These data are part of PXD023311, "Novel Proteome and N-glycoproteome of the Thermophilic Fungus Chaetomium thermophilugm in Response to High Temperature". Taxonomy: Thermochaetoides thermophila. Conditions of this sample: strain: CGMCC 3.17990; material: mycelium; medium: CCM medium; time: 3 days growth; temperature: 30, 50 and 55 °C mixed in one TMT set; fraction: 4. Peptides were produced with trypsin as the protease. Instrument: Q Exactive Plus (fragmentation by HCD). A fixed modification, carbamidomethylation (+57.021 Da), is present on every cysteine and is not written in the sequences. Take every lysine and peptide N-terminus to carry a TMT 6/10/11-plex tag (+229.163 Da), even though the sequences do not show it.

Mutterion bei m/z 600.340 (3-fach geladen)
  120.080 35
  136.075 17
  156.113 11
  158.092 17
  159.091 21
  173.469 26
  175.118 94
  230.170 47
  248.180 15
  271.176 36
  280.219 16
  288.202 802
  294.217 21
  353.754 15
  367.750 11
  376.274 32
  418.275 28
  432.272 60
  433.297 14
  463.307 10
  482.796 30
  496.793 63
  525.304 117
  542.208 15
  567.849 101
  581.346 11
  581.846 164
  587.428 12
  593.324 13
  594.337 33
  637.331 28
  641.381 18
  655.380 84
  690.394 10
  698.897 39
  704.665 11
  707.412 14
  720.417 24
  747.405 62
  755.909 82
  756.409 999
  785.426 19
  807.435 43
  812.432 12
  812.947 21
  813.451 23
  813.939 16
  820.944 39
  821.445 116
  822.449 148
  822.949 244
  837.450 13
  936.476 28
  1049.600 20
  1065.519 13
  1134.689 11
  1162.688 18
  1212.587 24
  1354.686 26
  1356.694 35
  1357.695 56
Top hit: KFEEGIFSDLR (secure)
Molecular formula: C77[13C]8H133N17[15N]2O23
Calculated mass: 1798.0031 Da
Share of listed intensity explained: 70%
Backbone bonds with an ion: 10 of 10
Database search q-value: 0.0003
Protein match: Transcription factor MST12 (CTHT_0024620, G0S5F5)
Protein positions: 99-109
Species: Chaetomium thermophilum
Residues whose order the peaks leave open: none
Ions assigned:
175.12	y1+
288.20	y2+
637.33	y5+
807.44	y7+
936.48	y8+
1065.52	y9+
1212.59	y10+
587.43	b1+
294.22	b1++
367.75	b2++
432.27	b3++
496.79	b4++
1049.60	b5+
525.30	b5++
1162.69	b6+
581.85	b6++
655.38	b7++
698.90	b8++
756.41	b9++
812.95	b10++
158.09	y1-NH3+
271.18	y2-NH3+
747.41	b9-H2O++
1134.69	a6+
594.34	precursor-H2O+++
120.08	Imm-F
230.17	cleaved tag
813.45	b10++ isotope